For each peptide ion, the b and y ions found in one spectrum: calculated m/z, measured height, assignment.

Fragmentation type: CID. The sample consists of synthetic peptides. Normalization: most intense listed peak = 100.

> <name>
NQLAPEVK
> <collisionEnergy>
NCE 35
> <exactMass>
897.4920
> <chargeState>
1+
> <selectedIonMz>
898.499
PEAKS
	356.193 , 11 = b3
	427.230 , 13 = b4
	472.277 , 100 = y4
	543.314 , 19 = y5
	653.325 , 5 = b6
	656.398 , 20 = y6
	752.394 , 20 = b7
	784.456 , 2 = y7
//

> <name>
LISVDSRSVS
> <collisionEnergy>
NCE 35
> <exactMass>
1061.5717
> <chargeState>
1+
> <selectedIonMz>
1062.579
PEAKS
	314.207 , 1 = b3
	413.276 , 2 = b4
	448.251 , 5 = y4
	528.303 , 6 = b5
	535.283 , 100 = y5
	615.335 , 2 = b6
	650.310 , 3 = y6
	749.379 , 4 = y7
	771.436 , 23 = b7
	836.411 , 3 = y8
	858.468 , 17 = b8
	949.495 , 4 = y9
	957.536 , 97 = b9
//

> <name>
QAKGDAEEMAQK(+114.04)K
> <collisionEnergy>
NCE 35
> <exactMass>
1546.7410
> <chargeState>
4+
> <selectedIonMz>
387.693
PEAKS
	130.422 , 9 = y2 3+
	147.113 , 8 = y1
	173.108 , 2 = y3 3+
	195.129 , 3 = y2 2+
	200.103 , 6 = b2
	240.467 , 3 = y5 3+
	250.627 , 8 = b5 2+
	259.158 , 16 = y3 2+
	283.481 , 4 = y6 3+
	286.145 , 9 = b6 2+
	294.677 , 37 = y4 2+
	326.496 , 3 = y7 3+
	328.198 , 7 = b3
	350.667 , 19 = b7 2+
	360.197 , 49 = y5 2+
	389.251 , 4 = y2
	407.524 , 4 = y10 3+
	415.188 , 100 = b8 2+
	424.718 , 34 = y6 2+
	450.222 , 6 = y11 3+
	467.886 , 11 = b12 3+
	480.708 , 51 = b9 2+
	489.240 , 9 = y7 2+
	500.246 , 18 = b5
	516.227 , 19 = b10 2+
	517.309 , 88 = y3
	524.758 , 9 = y8 2+
	571.283 , 9 = b6
	580.256 , 4 = b11 2+
	588.346 , 37 = y4
	700.326 , 2 = b7
	719.387 , 5 = y5
	829.369 , 7 = b8
//

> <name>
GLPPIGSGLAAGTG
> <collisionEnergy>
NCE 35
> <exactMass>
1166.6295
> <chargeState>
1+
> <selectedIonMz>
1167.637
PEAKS
	622.356 , 2 = b7
	690.342 , 2 = y9
	792.461 , 4 = b9
	863.499 , 8 = b10
	900.479 , 1 = y11
	934.536 , 12 = b11
	991.557 , 5 = b12
	997.531 , 100 = y12
	1092.605 , 9 = b13
//

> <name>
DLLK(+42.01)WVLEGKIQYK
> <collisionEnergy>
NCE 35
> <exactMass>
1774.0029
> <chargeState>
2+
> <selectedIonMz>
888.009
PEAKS
	310.176 , 8 = y2
	342.202 , 12 = b3
	433.243 , 2 = y7 2+
	438.235 , 8 = y3
	455.773 , 9 = b7 2+
	512.308 , 27 = b4
	539.319 , 3 = y9 2+
	551.319 , 30 = y4
	612.853 , 4 = b10 2+
	632.358 , 6 = y10 2+
	669.395 , 7 = b11 2+
	679.414 , 10 = y5
	698.387 , 33 = b5
	717.411 , 45 = y11 2+
	733.424 , 3 = b12 2+
	736.435 , 68 = y6
	773.953 , 44 = y12 2+
	797.456 , 31 = b6
	814.956 , 7 = b13 2+
	830.495 , 34 = y13 2+
	865.478 , 92 = y7
	910.540 , 23 = b7
	978.562 , 69 = y8
	1039.582 , 22 = b8
	1077.630 , 70 = y9
	1096.604 , 9 = b9
	1224.699 , 8 = b10
	1263.710 , 100 = y10
	1337.783 , 36 = b11
	1433.815 , 14 = y11
	1465.841 , 20 = b12
	1546.899 , 3 = y12
	1628.905 , 11 = b13
//

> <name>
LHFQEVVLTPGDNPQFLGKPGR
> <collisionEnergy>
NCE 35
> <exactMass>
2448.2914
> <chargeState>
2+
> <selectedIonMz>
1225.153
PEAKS
	457.288 , 1 = y4
	514.310 , 5 = y5
	526.277 , 3 = b4
	627.394 , 4 = y6
	655.320 , 11 = b5
	691.862 , 1 = y13 2+
	725.870 , 3 = b13 2+
	742.386 , 1 = y14 2+
	754.388 , 18 = b6
	774.462 , 2 = y7
	798.928 , 2 = y15 2+
	838.426 , 1 = b15 2+
	848.462 , 1 = y16 2+
	853.457 , 27 = b7
	897.997 , 2 = y17 2+
	902.521 , 1 = y8
	966.541 , 35 = b8
	968.502 , 7 = b17 2+
	997.013 , 1 = b18 2+
	999.573 , 12 = y9
	1026.547 , 3 = y19 2+
	1067.588 , 53 = b9
	1100.081 , 17 = y20 2+
	1113.616 , 51 = y10
	1138.097 , 3 = b21 2+
	1164.641 , 3 = b10
	1168.611 , 4 = y21 2+
	1285.665 , 5 = y12
	1336.690 , 14 = b12
	1382.718 , 100 = y13
	1450.733 , 5 = b13
	1483.765 , 41 = y14
	1596.849 , 21 = y15
	1675.844 , 2 = b15
	1695.918 , 12 = y16
	1794.986 , 4 = y17
	1822.912 , 1 = b16
	1924.029 , 1 = y18
	1935.996 , 4 = b17
//

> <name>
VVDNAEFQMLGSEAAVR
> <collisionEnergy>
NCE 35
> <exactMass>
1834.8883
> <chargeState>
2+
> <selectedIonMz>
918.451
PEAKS
	274.187 , 2 = y2
	345.224 , 8 = y3
	416.262 , 10 = y4
	467.245 , 1 = y9 2+
	499.251 , 5 = b5
	531.274 , 2 = y10 2+
	545.304 , 9 = y5
	604.808 , 1 = y11 2+
	628.294 , 9 = b6
	632.336 , 30 = y6
	669.330 , 3 = y12 2+
	689.358 , 100 = y7
	704.848 , 2 = y13 2+
	761.870 , 4 = y14 2+
	775.362 , 14 = b7
	802.442 , 43 = y8
	819.383 , 12 = y15 2+
	868.917 , 6 = y16 2+
	903.421 , 16 = b8
	933.482 , 37 = y9
	1034.461 , 20 = b9
	1061.541 , 30 = y10
	1147.545 , 36 = b10
	1204.567 , 13 = b11
	1208.609 , 31 = y11
	1291.599 , 5 = b12
	1337.652 , 20 = y12
	1408.689 , 4 = y13
	1420.641 , 6 = b13
	1491.678 , 6 = b14
	1522.732 , 1 = y14
	1562.716 , 6 = b15
	1637.759 , 3 = y15
	1661.784 , 11 = b16
//

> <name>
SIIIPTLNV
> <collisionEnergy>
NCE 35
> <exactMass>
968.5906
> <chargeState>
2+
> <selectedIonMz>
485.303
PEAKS
	201.123 , 4 = b2
	232.129 , 3 = y2
	314.207 , 16 = b3
	427.292 , 84 = b4
	446.261 , 9 = y4
	524.344 , 26 = b5
	543.314 , 100 = y5
	625.392 , 1 = b6
	656.398 , 5 = y6
	738.476 , 6 = b7
	769.482 , 12 = y7
	852.519 , 7 = b8
//

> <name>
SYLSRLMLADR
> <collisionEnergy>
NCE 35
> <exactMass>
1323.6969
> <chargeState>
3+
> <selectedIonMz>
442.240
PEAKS
	251.103 , 12 = b2
	361.183 , 6 = y3
	364.187 , 3 = b3
	426.226 , 5 = b7 2+
	474.267 , 8 = y4
	481.266 , 20 = y8 2+
	482.768 , 3 = b8 2+
	537.808 , 100 = y9 2+
	605.308 , 1 = y5
	619.340 , 1 = y10 2+
	720.404 , 1 = b6
//

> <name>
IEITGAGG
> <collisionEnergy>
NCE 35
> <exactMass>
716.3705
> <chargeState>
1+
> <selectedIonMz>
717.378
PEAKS
	243.134 , 4 = b2
	261.119 , 1 = y4
	356.218 , 4 = b3
	362.167 , 25 = y5
	457.266 , 16 = b4
	475.251 , 27 = y6
	514.287 , 11 = b5
	585.324 , 100 = b6
	604.294 , 2 = y7
	642.346 , 39 = b7
//